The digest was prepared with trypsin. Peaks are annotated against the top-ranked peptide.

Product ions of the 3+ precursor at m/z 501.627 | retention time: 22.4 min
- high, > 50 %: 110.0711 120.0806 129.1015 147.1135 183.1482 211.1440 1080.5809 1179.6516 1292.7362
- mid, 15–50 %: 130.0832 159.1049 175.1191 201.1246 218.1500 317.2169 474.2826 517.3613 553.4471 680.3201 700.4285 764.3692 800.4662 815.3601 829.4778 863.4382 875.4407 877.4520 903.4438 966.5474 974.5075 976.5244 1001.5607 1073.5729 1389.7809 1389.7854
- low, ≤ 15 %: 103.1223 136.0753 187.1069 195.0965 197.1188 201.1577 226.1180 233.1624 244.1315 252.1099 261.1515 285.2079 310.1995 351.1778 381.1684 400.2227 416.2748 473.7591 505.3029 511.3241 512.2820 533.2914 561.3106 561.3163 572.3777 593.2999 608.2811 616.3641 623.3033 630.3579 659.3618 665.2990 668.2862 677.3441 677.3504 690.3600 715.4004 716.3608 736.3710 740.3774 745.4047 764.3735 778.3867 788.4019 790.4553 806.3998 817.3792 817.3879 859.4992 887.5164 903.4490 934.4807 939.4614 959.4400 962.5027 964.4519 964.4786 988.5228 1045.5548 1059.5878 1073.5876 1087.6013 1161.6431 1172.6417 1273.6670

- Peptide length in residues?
  Residues: 16.

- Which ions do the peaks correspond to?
  147.11	y1
218.15	y2
317.22	y3
572.38	y6
700.43	y8
829.48	y9
966.55	y10
512.28	y11 2+
1080.58	y12
1179.65	y13
1292.74	y14
1389.79	y15
211.14	b2
988.52	b11
1087.60	b12
129.10	y1-H2O
201.12	y2-NH3
1161.64	y13-H2O
183.15	a2
252.11	int(GGH)
351.18	int(VGGH)
561.32	int(PLVGGH)
110.07	immonium H

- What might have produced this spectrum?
  LPLVGGHEGAGVVVAK
Confidence: firm

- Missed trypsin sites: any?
  Count: 0.

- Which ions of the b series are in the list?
  b2, b11 and b12.

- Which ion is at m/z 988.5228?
  Ion: b11. m/z: 988.5228. Corresponds to the first 11 residues (LPLVGGHEGAG), charge 1+.

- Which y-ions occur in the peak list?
  y1, y2, y3, y6, y8, y9, y10, y11, y12, y13, y14 and y15.